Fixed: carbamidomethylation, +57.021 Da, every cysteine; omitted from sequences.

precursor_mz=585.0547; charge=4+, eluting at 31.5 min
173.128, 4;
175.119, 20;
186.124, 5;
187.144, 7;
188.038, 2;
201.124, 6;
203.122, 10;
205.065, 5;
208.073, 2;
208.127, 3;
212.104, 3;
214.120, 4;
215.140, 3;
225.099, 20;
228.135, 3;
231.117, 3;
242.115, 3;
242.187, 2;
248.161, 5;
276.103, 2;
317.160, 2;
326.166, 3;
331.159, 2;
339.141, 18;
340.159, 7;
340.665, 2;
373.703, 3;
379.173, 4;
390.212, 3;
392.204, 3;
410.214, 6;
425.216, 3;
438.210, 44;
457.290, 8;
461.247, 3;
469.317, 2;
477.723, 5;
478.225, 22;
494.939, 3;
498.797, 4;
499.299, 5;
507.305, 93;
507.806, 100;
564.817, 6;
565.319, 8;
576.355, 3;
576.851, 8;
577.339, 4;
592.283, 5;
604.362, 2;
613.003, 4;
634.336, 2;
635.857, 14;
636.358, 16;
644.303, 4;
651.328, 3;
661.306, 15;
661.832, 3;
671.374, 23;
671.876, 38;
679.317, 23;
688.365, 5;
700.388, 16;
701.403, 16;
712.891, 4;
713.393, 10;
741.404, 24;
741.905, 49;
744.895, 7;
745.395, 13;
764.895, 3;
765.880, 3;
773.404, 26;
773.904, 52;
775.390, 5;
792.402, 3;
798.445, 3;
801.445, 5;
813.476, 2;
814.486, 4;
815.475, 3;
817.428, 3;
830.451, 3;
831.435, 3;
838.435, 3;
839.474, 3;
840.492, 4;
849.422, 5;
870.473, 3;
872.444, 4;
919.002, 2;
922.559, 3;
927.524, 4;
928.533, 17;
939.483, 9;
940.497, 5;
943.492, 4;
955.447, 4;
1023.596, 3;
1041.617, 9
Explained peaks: no ion series assigned
Assignment: unidentified
Measured neutral mass: 2336.190 Da

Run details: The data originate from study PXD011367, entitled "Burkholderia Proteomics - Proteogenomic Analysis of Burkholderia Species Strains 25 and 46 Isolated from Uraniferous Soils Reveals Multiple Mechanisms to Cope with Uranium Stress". The sample is from Burkholderia sp. H5.7(2011). The sample: strain: SRS-46; genome: SAMN08567954; material: cells; treatment: uranyl nitrate; dose: 1000 µM uranium; time: 1 day; medium: 4 M medium with 0.04% yeast extract. Cleavage enzyme: trypsin. Mass spectrometer used: Q Exactive.